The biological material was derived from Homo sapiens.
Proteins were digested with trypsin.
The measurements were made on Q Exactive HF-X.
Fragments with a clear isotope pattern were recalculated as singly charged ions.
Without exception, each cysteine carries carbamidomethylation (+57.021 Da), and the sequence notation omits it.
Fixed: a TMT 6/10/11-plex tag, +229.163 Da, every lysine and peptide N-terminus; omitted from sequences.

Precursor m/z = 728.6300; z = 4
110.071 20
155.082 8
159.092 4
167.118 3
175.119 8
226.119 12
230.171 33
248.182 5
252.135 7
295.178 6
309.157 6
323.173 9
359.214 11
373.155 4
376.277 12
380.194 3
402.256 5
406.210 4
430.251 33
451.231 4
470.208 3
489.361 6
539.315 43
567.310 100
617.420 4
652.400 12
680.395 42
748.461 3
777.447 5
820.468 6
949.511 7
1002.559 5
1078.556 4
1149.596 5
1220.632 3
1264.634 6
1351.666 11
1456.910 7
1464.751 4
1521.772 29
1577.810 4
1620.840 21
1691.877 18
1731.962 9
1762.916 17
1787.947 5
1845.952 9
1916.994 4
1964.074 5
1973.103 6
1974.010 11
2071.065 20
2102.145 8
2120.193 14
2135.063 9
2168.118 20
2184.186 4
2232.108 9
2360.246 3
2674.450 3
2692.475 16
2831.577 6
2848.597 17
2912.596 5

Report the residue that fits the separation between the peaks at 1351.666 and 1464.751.
The two peaks differ by 113.085; this matches leucine or isoleucine (L/I), residue mass 113.084.

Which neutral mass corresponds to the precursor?
2910.491 Da [(m/z − 1.00728) × 4].

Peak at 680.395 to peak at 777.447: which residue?
With a residue mass of 97.053, proline (P) matches the gap of 97.052.

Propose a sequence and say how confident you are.
EAHLPPGAM[+15.9949]AAVGLSWEECKQR (prob. 99%)

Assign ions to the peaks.
mz,ion
567.31,b3
539.32,a3
680.40,b4
230.17,tag ion
430.25,b2
1521.77,y10
1620.84,y11
2071.07,y17-CH4SO
2168.12,y18-CH4SO
110.07,imm. H
1691.88,y12
1762.92,y13
652.40,a4
226.12,int. PGA
359.21,b1
1351.67,y8
1974.01,y16-CH4SO
323.17,int. PPGA
1845.95,y14-CH4SO
2232.11,y18
2135.06,y17
175.12,y1
155.08,int. PG
252.14,int. PPG
949.51,y5
1264.63,y7
820.47,y4
1149.60,b9
402.26,a2
1002.56,b8
777.45,b5
373.16,int. PGAM[+15.9949]
1464.75,y9
1916.99,y15-CH4SO
159.09,imm. W
451.23,y8^3+
1078.56,y6
470.21,int. PPGAM[+15.9949]
1220.63,b10

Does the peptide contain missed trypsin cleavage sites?
Missed after K20; count 1.

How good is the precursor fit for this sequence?
m/z calculated: 728.6294. Resulting error: +0.8 ppm.

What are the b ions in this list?
b1, b2, b3, b4, b5, b8, b9 and b10.

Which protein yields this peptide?
Fatty acid synthase (FASN, P49327), residues 612 to 633.